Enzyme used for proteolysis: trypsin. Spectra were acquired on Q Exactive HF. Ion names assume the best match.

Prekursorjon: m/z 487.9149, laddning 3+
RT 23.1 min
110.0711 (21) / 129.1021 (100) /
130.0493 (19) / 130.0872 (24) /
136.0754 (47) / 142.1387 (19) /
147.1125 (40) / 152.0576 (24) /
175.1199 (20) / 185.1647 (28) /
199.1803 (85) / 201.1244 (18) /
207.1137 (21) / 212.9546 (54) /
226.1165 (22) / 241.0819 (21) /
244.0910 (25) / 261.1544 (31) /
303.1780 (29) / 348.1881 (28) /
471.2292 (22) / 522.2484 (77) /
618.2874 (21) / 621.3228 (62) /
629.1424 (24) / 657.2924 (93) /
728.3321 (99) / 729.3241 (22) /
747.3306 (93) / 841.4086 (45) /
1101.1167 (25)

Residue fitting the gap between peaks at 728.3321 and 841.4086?
The match is leucine or isoleucine (L/I): gap 113.0765, residue mass 113.0841.

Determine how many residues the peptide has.
Its length is 14 residues.

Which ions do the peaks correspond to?
y1 +K = 147.1125, y2 +N = 261.1544, y3 +S = 348.1881, y5 +SS = 522.2484, y6 +V = 621.3228, b4 = 471.2292, b6 +AD = 657.2924, b7 +A = 728.3321, b8 +L = 841.4086, y1-H2O = 129.1021, y1-NH3 = 130.0872, internal NE = 244.0910

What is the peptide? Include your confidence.
* ARNEADALVSSSNK [firm]

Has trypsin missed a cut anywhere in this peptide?
1: after R2.

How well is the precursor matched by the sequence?
Against the calculated m/z of 487.9146, the error is +0.6 ppm.

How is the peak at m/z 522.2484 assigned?
The ion y5 accounts for m/z 522.2484: the last 5 residues (SSSNK), charge 1+.

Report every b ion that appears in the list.
b4, b6, b7 and b8.